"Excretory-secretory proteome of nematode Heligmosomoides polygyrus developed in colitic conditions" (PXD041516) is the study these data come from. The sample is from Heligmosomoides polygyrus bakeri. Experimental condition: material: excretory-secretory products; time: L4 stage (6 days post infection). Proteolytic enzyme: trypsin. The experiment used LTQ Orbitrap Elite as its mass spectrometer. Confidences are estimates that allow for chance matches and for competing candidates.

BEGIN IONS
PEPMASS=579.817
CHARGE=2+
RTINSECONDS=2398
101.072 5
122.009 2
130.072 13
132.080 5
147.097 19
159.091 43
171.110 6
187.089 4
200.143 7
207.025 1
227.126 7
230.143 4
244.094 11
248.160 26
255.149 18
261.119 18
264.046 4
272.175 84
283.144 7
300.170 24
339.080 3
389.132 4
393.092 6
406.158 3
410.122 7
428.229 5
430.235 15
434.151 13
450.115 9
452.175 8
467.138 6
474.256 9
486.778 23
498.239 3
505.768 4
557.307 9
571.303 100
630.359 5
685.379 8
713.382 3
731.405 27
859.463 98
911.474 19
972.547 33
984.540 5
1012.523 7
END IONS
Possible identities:
1. WLQTRPETK | 99%
Modified residues: none; Elemental formula: C52H83N15O15; Monoisotopic mass: 1157.6193 Da; Explained intensity: 72%; Bond coverage: 7 of 8; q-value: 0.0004
Peak labels:
mz,ion
101.072,immonium Q
159.091,immonium W
248.160,y2
272.175,a2
300.170,b2
428.229,b3
430.235,y7^2+
474.256,y4
486.778,y8^2+
571.303,precursor-NH3^2+
630.359,y5
685.379,b5
731.405,y6
859.463,y7
911.474,b7
972.547,y8
1012.523,b8